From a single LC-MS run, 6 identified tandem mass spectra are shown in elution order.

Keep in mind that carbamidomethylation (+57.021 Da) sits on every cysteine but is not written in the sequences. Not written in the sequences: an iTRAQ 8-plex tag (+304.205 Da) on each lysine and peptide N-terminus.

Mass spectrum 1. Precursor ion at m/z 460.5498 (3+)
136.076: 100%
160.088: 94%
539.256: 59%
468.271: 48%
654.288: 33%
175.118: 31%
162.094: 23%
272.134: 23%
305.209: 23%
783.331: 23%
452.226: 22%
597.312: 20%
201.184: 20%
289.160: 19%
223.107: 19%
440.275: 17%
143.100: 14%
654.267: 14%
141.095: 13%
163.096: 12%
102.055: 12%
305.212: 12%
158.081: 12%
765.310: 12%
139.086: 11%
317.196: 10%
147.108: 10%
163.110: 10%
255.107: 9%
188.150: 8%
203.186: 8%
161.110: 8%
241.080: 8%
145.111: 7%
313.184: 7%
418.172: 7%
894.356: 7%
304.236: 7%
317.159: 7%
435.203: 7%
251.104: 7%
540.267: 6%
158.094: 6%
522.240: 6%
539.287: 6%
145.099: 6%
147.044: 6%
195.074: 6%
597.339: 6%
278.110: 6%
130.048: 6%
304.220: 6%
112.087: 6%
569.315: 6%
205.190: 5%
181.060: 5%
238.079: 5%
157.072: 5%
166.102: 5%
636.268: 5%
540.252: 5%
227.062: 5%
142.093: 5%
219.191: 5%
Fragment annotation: 175.118 y1 +R; 289.160 y2 +N; 452.226 y3 +Y; 539.256 y4 +S; 654.288 y5 +D; 783.331 y6 +E; 468.271 b1 +Y; 597.312 b2 +E; 158.094 y1-17; 272.134 y2-17; 435.203 y3-17; 522.240 y4-17; 636.268 y5-18; 765.310 y6-18; 894.356 y7-18; 440.275 a1; 569.315 a2; 223.107 int(SY-28); 251.104 int(SY); 102.055 imm(E); 112.087 imm(R-17); 136.076 imm(Y); 305.212 intact tag
ID: YEEDSYNR
Reliability: very high

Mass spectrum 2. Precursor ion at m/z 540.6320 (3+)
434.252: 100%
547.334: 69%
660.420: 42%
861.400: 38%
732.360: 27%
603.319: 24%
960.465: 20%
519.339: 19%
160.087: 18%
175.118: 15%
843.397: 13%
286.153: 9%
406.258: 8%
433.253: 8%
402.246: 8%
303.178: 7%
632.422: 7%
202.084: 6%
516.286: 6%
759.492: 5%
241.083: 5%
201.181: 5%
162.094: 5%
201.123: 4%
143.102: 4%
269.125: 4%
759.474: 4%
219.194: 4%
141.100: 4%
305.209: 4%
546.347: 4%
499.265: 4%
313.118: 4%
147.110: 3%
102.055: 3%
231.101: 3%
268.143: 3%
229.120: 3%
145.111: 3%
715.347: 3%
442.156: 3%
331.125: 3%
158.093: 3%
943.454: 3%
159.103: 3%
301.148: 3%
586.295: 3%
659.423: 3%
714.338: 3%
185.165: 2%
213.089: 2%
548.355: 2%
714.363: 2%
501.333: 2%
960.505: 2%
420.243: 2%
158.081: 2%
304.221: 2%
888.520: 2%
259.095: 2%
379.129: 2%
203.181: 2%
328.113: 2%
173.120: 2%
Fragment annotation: 175.118 y1 +R; 303.178 y2 +Q; 402.246 y3 +V; 516.286 y4 +N; 603.319 y5 +S; 732.360 y6 +E; 861.400 y7 +E; 960.465 y8 +V; 434.252 b1 +E; 547.334 b2 +I; 660.420 b3 +L; 759.492 b4 +V; 888.520 b5 +E; 158.093 y1-17; 286.153 y2-17; 499.265 y4-17; 586.295 y5-17; 843.397 y7-18; 943.454 y8-17; 406.258 a1; 519.339 a2; 632.422 a3; 301.148 int(SNV); 331.125 int(ESN); 102.055 imm(E); 305.209 intact tag
ID: EILVEESNVQR
Reliability: very high

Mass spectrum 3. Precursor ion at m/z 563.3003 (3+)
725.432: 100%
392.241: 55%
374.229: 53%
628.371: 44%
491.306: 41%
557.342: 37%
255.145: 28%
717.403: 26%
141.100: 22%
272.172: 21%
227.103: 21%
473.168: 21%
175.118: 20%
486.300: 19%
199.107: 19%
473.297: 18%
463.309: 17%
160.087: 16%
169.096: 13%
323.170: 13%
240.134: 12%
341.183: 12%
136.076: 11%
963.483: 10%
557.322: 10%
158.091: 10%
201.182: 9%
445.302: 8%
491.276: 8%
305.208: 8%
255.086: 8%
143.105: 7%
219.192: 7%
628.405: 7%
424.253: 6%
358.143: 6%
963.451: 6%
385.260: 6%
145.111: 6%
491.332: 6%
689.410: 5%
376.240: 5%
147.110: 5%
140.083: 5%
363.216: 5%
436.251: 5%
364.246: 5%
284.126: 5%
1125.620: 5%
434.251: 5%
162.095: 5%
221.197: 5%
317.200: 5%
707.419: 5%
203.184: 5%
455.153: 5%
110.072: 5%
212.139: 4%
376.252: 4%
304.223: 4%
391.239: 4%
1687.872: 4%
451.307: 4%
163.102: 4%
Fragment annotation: 175.118 y1 +R; 272.172 y2 +P; 385.260 y3 +I; 486.300 y4 +T; 557.342 y5 +A; 628.371 y6 +A; 725.432 y7 +P; 363.216 y7^2; 392.241 b1 +S; 491.306 b2 +V; 717.403 b4 +PE; 963.483 b6 +MD; 158.091 y1-17; 255.145 y2-17; 707.419 y7-18; 473.297 b2-18; 364.246 a1; 463.309 a2; 689.410 a4; 141.100 int(PA-28); 169.096 int(PA); 199.107 int(PE-28); 227.103 int(PE); 240.134 int(PAA); 358.143 int(PEM); 473.168 int(PEMD); 305.208 intact tag
ID: SVPEMDPAATIPR
Reliability: very high

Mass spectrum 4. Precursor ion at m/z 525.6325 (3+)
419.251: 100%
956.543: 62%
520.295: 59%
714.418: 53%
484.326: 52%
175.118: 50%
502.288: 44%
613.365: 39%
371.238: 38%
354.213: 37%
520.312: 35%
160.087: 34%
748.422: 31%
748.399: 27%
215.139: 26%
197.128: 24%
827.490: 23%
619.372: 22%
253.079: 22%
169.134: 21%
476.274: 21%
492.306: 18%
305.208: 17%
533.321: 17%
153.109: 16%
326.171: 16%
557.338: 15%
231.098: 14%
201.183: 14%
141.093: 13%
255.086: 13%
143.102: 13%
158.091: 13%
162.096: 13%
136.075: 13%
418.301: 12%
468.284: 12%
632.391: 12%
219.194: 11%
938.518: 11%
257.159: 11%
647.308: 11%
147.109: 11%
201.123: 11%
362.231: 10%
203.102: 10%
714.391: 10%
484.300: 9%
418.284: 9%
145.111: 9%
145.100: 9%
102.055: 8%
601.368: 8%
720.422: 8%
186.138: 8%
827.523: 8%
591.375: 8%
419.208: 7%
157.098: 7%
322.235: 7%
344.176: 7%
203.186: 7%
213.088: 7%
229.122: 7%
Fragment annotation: 175.118 y1 +R; 371.238 y3 +PV; 484.326 y4 +L; 613.365 y5 +E; 714.418 y6 +T; 827.490 y7 +I; 956.543 y8 +E; 419.251 b1 +N; 520.295 b2 +T; 619.372 b3 +V; 748.422 b4 +E; 158.091 y1-17; 257.159 y2-17; 354.213 y3-17; 938.518 y8-18; 502.288 b2-18; 601.368 b3-18; 492.306 a2; 591.375 a3; 720.422 a4; 169.134 int(PV-28); 197.128 int(PV); 201.123 int(TV); 203.102 int(TE-28); 213.088 int(TE-18); 215.139 int(IT); 231.098 int(TE); 102.055 imm(E)
ID: NTVEITELPVR
Reliability: high

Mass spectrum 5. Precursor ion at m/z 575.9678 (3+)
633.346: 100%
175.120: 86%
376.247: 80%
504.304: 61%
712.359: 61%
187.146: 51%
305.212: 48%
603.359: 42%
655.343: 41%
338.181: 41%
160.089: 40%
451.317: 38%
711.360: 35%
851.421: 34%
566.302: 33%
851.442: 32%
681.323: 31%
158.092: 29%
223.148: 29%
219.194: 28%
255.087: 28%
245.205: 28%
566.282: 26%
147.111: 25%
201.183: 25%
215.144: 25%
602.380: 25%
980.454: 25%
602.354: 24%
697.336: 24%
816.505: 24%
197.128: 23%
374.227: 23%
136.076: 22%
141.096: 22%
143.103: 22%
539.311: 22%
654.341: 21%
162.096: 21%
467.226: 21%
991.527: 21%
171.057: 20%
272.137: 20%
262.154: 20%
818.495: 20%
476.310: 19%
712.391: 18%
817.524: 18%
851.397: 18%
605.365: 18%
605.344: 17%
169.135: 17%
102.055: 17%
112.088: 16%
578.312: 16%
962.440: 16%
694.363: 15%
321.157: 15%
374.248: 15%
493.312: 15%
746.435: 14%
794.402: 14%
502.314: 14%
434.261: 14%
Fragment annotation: 175.120 y1 +R; 338.181 y2 +Y; 467.226 y3 +E; 566.302 y4 +V; 681.323 y5 +D; 794.402 y6 +L; 851.421 y7 +G; 980.454 y8 +E; 376.247 b1 +A; 504.304 b2 +Q; 633.346 b3 +E; 746.435 b4 +L; 158.092 y1-17; 321.157 y2-17; 962.440 y8-18; 476.310 a2; 605.365 a3; 102.055 imm(E); 112.088 imm(R-17); 136.076 imm(Y); 305.212 intact tag
ID: AQELEGLDVEYR
Reliability: very high

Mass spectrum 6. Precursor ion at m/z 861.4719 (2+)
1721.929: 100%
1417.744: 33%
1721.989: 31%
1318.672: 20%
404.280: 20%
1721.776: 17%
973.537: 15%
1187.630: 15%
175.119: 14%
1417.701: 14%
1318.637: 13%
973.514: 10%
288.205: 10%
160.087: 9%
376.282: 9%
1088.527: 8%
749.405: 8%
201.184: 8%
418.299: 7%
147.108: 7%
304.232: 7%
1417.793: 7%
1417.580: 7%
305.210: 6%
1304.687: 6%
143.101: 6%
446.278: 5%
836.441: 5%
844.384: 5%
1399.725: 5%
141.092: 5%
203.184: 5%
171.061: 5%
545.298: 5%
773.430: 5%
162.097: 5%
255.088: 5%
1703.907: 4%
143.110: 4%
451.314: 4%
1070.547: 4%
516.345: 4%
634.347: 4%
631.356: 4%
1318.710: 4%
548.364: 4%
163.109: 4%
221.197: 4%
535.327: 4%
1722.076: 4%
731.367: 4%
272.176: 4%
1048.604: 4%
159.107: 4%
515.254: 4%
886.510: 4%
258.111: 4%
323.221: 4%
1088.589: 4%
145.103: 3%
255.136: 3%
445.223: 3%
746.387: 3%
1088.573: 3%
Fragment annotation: 175.119 y1 +R; 288.205 y2 +I; 545.298 y4 +QE; 773.430 y6 +VE; 886.510 y7 +L; 973.537 y8 +S; 1088.573 y9 +D; 1187.630 y10 +V; 1318.672 y11 +M; 404.280 b1 +V; 535.327 b2 +M; 749.405 b4 +VD; 836.441 b5 +S; 1048.604 b7 +LV; 1070.547 y9-18; 1417.701 b10-17; 376.282 a1
ID: VMVDSLVEQEIR
Reliability: very high

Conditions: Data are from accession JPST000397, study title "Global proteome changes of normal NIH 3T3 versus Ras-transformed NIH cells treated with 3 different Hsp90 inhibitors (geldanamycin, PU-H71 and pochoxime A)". Source organism: Mus musculus. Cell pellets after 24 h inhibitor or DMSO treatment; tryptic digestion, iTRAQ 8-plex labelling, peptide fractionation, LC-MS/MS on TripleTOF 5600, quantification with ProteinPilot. Experimental condition: material: cultured fibroblast cells; time: 24 h treatment; medium: DMEM with 10% fetal bovine serum; mixed in run: normal NIH-3T3 and Ras-transformed NIH-3T3 cells treated with vehicle (DMSO), geldanamycin, PU-H71 or pochoxime A. Cleavage enzyme: trypsin. Acquisition instrument: TripleTOF 5600.